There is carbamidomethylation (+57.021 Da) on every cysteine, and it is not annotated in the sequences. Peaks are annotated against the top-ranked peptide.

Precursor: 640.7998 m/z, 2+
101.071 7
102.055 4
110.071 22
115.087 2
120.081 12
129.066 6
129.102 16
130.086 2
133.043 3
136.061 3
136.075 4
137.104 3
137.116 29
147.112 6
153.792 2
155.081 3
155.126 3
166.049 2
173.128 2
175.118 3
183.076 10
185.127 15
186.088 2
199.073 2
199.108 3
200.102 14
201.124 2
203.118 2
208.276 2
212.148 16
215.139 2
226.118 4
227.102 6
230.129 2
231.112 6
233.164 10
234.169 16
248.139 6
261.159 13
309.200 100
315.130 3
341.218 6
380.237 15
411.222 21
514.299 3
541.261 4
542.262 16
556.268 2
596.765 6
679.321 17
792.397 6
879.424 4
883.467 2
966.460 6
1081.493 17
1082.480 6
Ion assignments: 101.071: Imm-Q, 102.055: Imm-E, 110.071: Imm-H, 183.076: b2-NH3, 185.127: y1, 200.102: b2, 315.130: b3, 411.222: y3, 542.262: y4, 596.765: y10-NH3 2+, 679.321: y5, 792.397: y6, 879.424: y7, 966.460: y8, 1081.493: y9
Hits:
- AQDSSLHMPER(+10)	secure, 99%
Formula: C45[13C]6H83N13[15N]4O19S; Mass error: -0.3 ppm; Intensity explained: 33%; Backbone bonds with an ion: 8 of 10; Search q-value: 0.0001; Taxon: Homo sapiens

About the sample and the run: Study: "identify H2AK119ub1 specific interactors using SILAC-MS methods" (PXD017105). This sample is of Homo sapiens origin. The sample: strain: HEK293T; material: nuclear extract pull-down; extract: mononucleosome pull-down, in-gel digest; bait: H2AK119ub1 mononucleosome and unmodified H2A mononucleosome mixed. Digestion of the proteins employed trypsin. The spectra come from Q Exactive, and fragmentation was by HCD.